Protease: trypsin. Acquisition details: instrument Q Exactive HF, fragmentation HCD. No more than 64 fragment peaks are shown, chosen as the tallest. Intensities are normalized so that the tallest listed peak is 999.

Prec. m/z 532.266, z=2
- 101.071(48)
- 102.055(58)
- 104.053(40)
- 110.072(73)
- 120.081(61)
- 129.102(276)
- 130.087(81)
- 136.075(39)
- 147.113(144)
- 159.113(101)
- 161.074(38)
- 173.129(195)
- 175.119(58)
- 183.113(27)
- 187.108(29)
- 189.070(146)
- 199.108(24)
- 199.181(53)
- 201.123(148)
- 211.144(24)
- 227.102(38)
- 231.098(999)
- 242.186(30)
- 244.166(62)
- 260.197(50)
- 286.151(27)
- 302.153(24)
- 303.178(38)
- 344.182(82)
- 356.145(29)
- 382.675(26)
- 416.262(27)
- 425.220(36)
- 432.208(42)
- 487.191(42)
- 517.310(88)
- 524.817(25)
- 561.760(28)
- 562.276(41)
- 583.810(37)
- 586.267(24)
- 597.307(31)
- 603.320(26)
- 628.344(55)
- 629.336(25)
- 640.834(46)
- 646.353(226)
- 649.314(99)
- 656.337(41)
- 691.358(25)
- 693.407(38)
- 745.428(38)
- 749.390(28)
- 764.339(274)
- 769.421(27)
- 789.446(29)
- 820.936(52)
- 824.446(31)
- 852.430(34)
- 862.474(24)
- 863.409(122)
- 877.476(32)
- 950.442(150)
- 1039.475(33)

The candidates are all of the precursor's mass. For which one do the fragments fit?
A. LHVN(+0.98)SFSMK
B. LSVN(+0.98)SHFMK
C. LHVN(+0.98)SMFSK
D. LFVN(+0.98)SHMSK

Answer: B

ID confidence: very high
Fragment matches: 104.053: imm(M); 110.072: imm(H); 120.081: imm(F); 129.102: y(1)-H2O; 130.087: y(1)-NH3; 147.113: y(1); 173.129: a(2); 183.113: b(2)-H2O; 201.123: b(2); 382.675: y(6)^2; 425.220: y(3); 432.208: y(7)^2; 487.191: int N(+0.98)SHF; 562.276: y(4); 649.314: y(5); 764.339: y(6); 863.409: y(7); 950.442: y(8)